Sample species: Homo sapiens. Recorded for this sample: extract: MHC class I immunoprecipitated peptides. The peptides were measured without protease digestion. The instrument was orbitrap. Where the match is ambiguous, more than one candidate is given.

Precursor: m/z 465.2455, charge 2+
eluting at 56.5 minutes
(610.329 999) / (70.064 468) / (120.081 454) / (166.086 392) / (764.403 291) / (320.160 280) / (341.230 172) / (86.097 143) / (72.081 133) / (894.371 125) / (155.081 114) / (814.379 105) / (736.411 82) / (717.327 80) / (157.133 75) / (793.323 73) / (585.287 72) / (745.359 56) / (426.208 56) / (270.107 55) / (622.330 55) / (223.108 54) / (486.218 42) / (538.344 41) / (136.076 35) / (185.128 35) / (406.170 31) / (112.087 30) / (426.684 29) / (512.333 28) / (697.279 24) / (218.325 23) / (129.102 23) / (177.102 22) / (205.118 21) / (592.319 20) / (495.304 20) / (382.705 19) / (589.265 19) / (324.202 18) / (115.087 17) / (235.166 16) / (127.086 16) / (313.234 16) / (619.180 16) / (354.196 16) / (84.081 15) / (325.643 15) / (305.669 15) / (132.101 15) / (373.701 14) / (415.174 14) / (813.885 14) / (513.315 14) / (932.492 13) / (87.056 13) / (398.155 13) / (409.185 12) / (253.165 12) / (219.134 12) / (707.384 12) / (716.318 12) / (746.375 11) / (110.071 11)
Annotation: immonium P (70.064) | immonium L/I (86.097) | immonium R-17 (112.087) | immonium F (120.081) | internal-PG-28 (127.086) | internal-PG (155.081) | a2 (157.133) | y1 (166.086) | b2 (185.128) | y2 (223.108) | internal-PGD (270.107) | b6^2+ (305.669) | a3 (313.234) | y3 (320.160) | b3-17 (324.202) | b3 (341.230) | b7^2+ (354.196) | b8-18^2+ (373.701) | b8^2+ (382.705) | internal-RPGD (426.208) | b5 (495.304) | y6 (589.265) | b6-18 (592.319) | b6 (610.329) | b7 (707.384) | a8 (736.411) | y7 (745.359) | b8 (764.403)
ID: ALRPGDPGF [firm, 99%]
PTMs: none; Molecular formula: C42H64N12O12; Calculated monoisotopic mass: 928.4767 Da; Precursor error: -0.2 ppm; Intensity explained: 77%; From protein: Protein IWS1 homolog (IWS1, Q96ST2); Protein's organism: Homo sapiens; Precursor neutral mass: 928.476 Da